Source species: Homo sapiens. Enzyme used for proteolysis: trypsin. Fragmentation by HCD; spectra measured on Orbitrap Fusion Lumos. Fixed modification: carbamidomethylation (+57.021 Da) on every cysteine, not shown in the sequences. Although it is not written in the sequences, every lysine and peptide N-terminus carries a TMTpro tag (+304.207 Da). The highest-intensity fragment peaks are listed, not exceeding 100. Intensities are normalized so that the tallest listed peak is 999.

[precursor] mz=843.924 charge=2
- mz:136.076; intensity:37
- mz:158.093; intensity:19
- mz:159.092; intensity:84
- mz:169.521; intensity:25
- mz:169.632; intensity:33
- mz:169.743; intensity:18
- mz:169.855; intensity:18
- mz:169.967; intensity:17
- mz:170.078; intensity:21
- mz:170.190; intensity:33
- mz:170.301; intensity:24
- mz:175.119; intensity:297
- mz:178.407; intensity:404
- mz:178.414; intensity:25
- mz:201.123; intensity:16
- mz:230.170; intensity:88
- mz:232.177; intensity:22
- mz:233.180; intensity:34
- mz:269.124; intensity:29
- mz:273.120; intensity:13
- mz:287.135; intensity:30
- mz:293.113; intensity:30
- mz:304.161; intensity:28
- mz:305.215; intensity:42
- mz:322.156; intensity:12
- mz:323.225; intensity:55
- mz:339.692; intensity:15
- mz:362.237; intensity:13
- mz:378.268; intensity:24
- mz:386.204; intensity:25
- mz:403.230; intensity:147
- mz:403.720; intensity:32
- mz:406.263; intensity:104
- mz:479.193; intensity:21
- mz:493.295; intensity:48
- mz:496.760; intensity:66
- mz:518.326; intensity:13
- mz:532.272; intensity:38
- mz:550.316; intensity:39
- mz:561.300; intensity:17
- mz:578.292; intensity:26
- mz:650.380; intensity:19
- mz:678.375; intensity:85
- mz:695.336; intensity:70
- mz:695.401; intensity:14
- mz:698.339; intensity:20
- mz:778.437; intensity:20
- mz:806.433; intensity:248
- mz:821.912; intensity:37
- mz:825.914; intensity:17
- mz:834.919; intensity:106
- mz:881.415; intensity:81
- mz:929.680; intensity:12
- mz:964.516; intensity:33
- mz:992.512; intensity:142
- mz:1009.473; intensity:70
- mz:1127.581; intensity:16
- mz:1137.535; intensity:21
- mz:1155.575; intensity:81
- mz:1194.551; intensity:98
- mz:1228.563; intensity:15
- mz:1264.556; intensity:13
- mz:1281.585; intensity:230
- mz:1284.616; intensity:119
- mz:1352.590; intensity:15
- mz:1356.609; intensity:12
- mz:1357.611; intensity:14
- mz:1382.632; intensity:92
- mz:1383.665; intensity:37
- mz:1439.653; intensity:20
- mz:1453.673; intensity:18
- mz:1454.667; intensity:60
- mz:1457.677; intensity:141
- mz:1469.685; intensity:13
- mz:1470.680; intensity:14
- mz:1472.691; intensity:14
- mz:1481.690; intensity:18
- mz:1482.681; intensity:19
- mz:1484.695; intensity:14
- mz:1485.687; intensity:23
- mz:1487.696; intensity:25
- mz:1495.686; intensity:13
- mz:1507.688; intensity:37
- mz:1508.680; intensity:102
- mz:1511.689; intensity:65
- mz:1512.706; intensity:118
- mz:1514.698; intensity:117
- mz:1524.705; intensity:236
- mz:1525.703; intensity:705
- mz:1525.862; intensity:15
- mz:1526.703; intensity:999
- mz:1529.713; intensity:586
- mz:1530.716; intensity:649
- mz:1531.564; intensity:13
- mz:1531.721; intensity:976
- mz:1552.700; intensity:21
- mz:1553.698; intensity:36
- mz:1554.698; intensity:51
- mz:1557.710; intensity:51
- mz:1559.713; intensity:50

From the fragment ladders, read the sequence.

In neutral form, the 2+ precursor at m/z 843.924 has a mass of 1685.833 Da.

y-ion ladder, read starting at the C-terminus, from H2O plus a proton (19.018):
y1 175.119: +156.101 = R
y2 304.161: +129.042 = E
y3 403.230: +99.069 = V
y4 532.272: +129.042 = E
y5 695.336: +163.064 = Y
y6 881.415: +186.079 = W
y7 1009.473: +128.058 = Q
y8 1137.535: +128.062 = Q
y9 1194.551: +57.016 = G
y10 1281.585: +87.034 = S
What remains between the final y ion and the whole peptide (MH+)? 405.26 = T with the terminal +304.21

The b series is read from the N-terminus and starts from a proton (1.007):
b1 406.263: +405.256 = T with the terminal +304.21
b2 493.295: +87.032 = S
b3 550.316: +57.021 = G
b4 678.375: +128.059 = Q
b5 806.433: +128.058 = Q
b6 992.512: +186.079 = W
b7 1155.575: +163.063 = Y
b8 1284.616: +129.041 = E
Delta mass, final b ion to full peptide (MH+ minus water): 384.21 = a gap that this step does not resolve

Matched peptide: TSGQQWYEVER. Calculated mass: 1685.833 Da.

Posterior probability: 99%
Matched peaks: 136.076 -> Imm-Y, 158.093 -> y(1)-NH3, 159.092 -> Imm-W, 175.119 -> y(1), 273.120 -> internal SGQ, 287.135 -> y(2)-NH3, 304.161 -> y(2), 305.215 -> tag ion, 378.268 -> a(1), 386.204 -> y(3)-NH3, 403.230 -> y(3), 406.263 -> b(1), 479.193 -> internal WYE, 493.295 -> b(2), 532.272 -> y(4), 550.316 -> b(3), 650.380 -> a(4), 678.375 -> b(4), 695.336 -> y(5), 778.437 -> a(5), 806.433 -> b(5), 834.919 -> p-H2O^2+, 881.415 -> y(6), 964.516 -> a(6), 992.512 -> b(6), 1009.473 -> y(7), 1127.581 -> a(7), 1137.535 -> y(8), 1155.575 -> b(7), 1194.551 -> y(9), 1264.556 -> y(10)-NH3, 1281.585 -> y(10), 1284.616 -> b(8)